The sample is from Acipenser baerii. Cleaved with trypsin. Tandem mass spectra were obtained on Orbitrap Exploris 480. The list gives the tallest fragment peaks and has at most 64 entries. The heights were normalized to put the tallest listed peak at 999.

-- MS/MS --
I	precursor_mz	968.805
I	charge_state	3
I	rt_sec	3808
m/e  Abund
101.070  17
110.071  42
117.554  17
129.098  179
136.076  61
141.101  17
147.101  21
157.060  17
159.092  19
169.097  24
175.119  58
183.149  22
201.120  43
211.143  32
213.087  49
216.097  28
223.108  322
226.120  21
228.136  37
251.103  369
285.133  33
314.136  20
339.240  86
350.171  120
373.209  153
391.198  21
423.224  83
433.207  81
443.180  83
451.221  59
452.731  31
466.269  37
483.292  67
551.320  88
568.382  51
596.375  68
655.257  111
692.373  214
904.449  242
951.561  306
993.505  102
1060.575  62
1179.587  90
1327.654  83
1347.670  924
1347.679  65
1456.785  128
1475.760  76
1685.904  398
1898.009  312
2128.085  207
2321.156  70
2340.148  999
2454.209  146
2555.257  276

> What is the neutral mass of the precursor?
With 1.00728 as the proton mass, (m/z − 1.00728) × 3 = 2903.393 Da.

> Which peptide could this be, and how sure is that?
  SYVTNPDTEPDPLKPAGFAPDLGFAER (very high, 99%)

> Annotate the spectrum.
y22+ at 2340.148, y13+ at 1347.670, y16+ at 1685.904, b2+ at 251.103, a2+ at 223.108, y18+ at 1898.009, y24+ at 2555.257, y8+ at 904.449, y6+ at 692.373, y20+ at 2128.085, y23+ at 2454.209, b3+ at 350.171, internal PDTEPD at 655.257, y11+ at 1179.587, internal PDPLK at 551.320, internal PLK at 339.240, y25++ at 1327.654, a4+ at 423.224, internal PDTE at 443.180, b4-H2O+ at 433.207, y14+ at 1475.760, Y immonium at 136.076, b4+ at 451.221, y1+ at 175.119, internal PD at 213.087, internal PL at 211.143, y8++ at 452.731, internal TN at 216.097, internal PA at 169.097, internal PL-CO at 183.149, internal PAG at 226.120, internal PDT at 314.136, internal PA-CO at 141.101

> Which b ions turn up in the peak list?
b2, b3 and b4.

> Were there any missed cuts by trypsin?
No.